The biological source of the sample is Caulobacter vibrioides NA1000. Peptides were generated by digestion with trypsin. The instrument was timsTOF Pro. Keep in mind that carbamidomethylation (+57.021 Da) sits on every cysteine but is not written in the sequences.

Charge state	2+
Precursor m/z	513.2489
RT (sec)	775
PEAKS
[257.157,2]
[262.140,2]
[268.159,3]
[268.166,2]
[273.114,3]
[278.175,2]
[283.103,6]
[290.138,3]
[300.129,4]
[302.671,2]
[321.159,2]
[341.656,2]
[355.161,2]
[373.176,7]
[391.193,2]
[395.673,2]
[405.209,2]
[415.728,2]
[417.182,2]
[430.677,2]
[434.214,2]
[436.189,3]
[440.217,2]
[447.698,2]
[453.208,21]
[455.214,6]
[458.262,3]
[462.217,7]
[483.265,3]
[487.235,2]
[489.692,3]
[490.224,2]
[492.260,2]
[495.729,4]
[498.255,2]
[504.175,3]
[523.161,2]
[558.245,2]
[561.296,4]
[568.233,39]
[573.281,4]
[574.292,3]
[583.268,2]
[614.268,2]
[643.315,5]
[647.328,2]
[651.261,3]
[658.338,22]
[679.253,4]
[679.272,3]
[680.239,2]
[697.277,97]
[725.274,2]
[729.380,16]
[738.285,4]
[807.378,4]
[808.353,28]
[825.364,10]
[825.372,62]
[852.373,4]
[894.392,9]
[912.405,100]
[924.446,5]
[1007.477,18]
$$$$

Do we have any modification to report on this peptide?
No, none.

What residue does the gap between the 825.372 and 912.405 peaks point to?
The separation is 87.033, consistent with serine (S) at residue mass 87.032.

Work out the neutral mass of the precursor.
By the relation M = (m/z − 1.00728) × 2, M is 1024.483 Da.

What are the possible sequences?
LSKEDYDR
Conf.: very high
Could also be: none in contention

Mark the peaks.
417.182 b7-H2O++
447.698 y7-H2O++
453.208 y3
458.262 b4
568.233 y4
573.281 b5
679.272 y5-H2O
697.277 y5
808.353 y6-NH3
825.372 y6
894.392 y7-H2O
912.405 y7

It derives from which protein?
Outer membrane protein assembly factor BamA (bamA, A0A0H3C9L0), residues 767 to 774.

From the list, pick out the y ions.
y3, y4, y5, y6 and y7.

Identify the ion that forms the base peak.
m/z 912.405 = y7; the last 7 residues (SKEDYDR), charge 1+.

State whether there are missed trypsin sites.
No cut occurred after K3, so the count is 1.